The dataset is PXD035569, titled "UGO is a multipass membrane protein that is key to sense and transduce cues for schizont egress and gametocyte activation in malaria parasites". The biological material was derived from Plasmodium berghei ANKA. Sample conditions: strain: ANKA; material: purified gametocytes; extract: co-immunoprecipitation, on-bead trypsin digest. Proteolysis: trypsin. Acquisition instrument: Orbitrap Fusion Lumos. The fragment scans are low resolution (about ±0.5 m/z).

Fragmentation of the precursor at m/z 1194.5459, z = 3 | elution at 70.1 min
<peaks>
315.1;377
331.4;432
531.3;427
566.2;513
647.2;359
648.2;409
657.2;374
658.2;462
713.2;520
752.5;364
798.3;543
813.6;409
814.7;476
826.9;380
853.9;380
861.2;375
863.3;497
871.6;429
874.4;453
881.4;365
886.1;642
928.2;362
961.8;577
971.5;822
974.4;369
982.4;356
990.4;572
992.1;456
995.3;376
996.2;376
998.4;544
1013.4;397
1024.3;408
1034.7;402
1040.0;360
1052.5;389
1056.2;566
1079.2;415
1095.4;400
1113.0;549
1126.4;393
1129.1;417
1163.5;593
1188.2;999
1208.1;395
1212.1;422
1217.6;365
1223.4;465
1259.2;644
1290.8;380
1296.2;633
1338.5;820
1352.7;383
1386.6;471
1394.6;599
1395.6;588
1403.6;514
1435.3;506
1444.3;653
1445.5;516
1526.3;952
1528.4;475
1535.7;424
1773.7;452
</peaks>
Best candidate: ESINSYVLSAEKEIEDTHEEDC[+57.0215]QNIQLC[+57.0215]AR picked at isotope +1
Chance of being right: 0.60
Competing matches: something unlisted - 0.40
Ions assigned: 531.3 b5, 647.2 y5, 874.4 y7, 1188.2 precursor-H2O^3, 1259.2 y20^2, 1338.5 y22^2, 1394.6 y23^2, 1444.3 y24^2, 1535.7 y12, 1773.7 y14